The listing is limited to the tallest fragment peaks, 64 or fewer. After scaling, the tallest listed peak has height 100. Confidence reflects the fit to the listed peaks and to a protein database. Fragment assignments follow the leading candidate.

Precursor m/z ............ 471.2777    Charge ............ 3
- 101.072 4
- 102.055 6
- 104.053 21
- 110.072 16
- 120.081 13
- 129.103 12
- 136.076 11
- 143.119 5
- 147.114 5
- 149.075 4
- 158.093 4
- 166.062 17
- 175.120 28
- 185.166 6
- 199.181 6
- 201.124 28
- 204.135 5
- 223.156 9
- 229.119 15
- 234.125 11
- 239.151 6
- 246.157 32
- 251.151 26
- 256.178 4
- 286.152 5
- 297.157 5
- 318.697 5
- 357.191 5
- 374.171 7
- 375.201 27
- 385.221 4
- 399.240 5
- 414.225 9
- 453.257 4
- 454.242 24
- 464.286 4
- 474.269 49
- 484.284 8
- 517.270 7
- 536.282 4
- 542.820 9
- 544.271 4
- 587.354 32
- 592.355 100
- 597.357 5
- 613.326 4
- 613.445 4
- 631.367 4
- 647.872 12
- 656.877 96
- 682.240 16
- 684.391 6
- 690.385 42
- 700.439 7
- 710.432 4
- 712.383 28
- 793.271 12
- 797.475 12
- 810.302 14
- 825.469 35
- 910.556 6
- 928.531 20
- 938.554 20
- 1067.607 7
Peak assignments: {"175.12": "y1", "246.16": "y2", "375.20": "y3", "474.27": "y4", "587.35": "y5", "700.44": "y6", "928.53": "y8", "542.82": "y9(2+)", "592.36": "y10(2+)", "656.88": "y11(2+)", "229.12": "b2", "712.38": "b6", "825.47": "b7", "938.55": "b8", "158.09": "y1-NH3", "357.19": "y3-H2O", "1067.61": "y9-NH3", "647.87": "y11-H2O(2+)", "201.12": "a2", "684.39": "a6", "797.48": "a7", "910.56": "a8", "256.18": "int VR", "385.22": "int EVR", "102.06": "imm. E", "104.05": "imm. M"}
Candidate peptides:
1) VEVRPMLLVEAR, high, 99%
PTMs: none; Theoretical neutral mass: 1410.8017 Da; Precursor error: +6.8 ppm; Intensity explained: 64%; Cleavages seen: 10 of 11; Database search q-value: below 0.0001; Residues whose order the peaks leave open: P5-M6

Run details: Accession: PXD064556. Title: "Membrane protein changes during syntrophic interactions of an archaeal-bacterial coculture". Species in the dataset: Nitratidesulfovibrio vulgaris str. Hildenborough and Methanococcus maripaludis S2. Recorded for this sample: material: whole cells; medium: CCMA medium, anaerobic, 37 °C; time: stationary phase. Enzyme used for proteolysis: trypsin. These are HCD spectra acquired on Orbitrap Exploris 480.